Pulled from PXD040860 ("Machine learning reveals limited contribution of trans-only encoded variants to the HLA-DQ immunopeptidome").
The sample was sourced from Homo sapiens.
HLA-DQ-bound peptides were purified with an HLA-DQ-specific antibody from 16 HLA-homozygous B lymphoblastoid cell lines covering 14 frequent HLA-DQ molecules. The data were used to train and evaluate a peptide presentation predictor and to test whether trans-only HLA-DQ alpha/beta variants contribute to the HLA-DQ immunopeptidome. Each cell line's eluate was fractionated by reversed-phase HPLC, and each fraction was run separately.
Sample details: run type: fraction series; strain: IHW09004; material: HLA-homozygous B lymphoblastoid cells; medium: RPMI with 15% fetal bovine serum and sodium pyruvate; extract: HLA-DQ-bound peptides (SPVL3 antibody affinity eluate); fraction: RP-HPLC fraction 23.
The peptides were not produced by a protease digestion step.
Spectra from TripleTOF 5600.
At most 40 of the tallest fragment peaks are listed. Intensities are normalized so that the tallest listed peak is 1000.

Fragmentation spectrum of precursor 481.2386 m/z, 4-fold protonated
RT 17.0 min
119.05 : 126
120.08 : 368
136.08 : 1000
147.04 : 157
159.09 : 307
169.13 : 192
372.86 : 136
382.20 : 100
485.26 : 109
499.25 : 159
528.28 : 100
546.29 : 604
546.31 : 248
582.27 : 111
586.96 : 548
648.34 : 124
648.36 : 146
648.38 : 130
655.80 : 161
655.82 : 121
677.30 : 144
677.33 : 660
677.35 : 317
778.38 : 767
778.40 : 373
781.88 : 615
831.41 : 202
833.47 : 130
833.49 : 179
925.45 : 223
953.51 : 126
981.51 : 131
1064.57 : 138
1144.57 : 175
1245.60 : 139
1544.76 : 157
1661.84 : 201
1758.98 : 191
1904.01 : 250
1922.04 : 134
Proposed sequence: YPVSARHWFTMERLE
How sure: firm, 99%
Molecular formula: C88H128N24O23S; Theoretical neutral mass: 1920.9305 Da; Error: -2.7 ppm; Cleavages seen: 7 of 14; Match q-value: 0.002; From protein: V-type proton ATPase subunit S1 (ATP6AP1, Q15904); Taxon: Homo sapiens
Fragment annotation: {"y4": 546.29, "y5": 677.33, "y6": 778.38, "y7": 925.45, "y12++": 781.88, "y14+++": 586.96, "b8++": 499.25, "b9": 1144.57, "b9+++": 382.20, "b10": 1245.60, "b13": 1661.84, "b13++": 831.41, "y4-H2O": 528.28, "y12-H2O": 1544.76, "int. PVSARH": 648.36, "immonium F": 120.08, "immonium Y": 136.08, "immonium W": 159.09}